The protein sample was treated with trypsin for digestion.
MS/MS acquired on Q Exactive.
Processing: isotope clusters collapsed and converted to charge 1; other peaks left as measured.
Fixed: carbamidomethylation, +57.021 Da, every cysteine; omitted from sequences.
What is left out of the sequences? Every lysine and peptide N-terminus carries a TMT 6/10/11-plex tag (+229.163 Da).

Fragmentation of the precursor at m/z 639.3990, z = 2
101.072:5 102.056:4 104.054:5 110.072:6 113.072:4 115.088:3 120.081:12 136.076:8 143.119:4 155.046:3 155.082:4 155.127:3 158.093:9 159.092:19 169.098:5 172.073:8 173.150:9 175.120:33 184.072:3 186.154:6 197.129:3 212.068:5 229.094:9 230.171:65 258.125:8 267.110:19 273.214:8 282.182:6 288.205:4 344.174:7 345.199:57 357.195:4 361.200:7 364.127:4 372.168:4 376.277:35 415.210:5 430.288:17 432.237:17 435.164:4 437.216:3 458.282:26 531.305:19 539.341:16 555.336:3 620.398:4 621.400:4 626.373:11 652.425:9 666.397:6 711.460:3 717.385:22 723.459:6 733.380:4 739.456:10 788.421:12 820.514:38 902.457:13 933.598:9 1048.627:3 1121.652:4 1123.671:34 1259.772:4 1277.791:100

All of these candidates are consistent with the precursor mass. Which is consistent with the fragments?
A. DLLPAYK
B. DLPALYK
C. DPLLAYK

It is B, DLPALYK. Counting the matched b and y ions gives 7 for A, 11 for B and 7 for C.

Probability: 99%
Interpreted peaks: [(136.076, "Y immonium"), (230.171, "cleaved tag"), (282.182, "internal LPA"), (345.199, "b1"), (376.277, "y1"), (430.288, "a2"), (458.282, "b2"), (539.341, "y2"), (555.336, "b3"), (626.373, "b4"), (652.425, "y3"), (711.460, "a5"), (723.459, "y4"), (739.456, "b5"), (820.514, "y5"), (933.598, "y6"), (1277.791, "precursor")]